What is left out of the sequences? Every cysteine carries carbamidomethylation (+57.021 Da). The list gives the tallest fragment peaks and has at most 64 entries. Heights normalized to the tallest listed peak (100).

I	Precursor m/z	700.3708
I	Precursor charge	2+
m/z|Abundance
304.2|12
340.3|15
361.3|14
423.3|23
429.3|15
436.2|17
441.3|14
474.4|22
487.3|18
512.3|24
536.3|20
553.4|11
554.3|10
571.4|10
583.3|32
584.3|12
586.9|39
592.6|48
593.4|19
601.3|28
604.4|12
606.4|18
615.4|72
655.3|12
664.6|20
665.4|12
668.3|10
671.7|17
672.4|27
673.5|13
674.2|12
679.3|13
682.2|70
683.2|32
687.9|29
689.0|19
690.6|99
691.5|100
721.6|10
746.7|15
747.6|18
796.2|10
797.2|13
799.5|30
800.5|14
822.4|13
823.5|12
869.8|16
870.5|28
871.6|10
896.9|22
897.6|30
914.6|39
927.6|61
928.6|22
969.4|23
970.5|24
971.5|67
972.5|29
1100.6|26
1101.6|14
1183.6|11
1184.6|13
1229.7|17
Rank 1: AVEEGDVPELTIK [0.99]
Formula: C61H102N14O23; Error: +2.0 ppm; Backbone bonds with an ion: 7 of 12; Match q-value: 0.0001; Stretches of unproven order: A1-V2, V7-E9, T11-K13
Annotated peaks:
mz,ion
361.3,y(3)
429.3,b(4)
474.4,y(4)
583.3,b(6)-18
584.3,b(6)-18 isotope
601.3,b(6)
615.4,y(11)(2+)
691.5,prec-18(2+)
799.5,y(7)
800.5,y(7) isotope
914.6,y(8)
971.5,y(9)
972.5,y(9) isotope
1100.6,y(10)
1101.6,y(10) isotope
1229.7,y(11)

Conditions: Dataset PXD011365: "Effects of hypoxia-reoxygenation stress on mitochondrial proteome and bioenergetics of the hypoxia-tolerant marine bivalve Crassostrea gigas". Sample species: Magallana gigas. Recorded for this sample: material: gill mitochondria; extract: phosphoprotein-enriched mitochondrial proteins. Digestion of the proteins employed trypsin. Fragment tolerance: 0.5 m/z.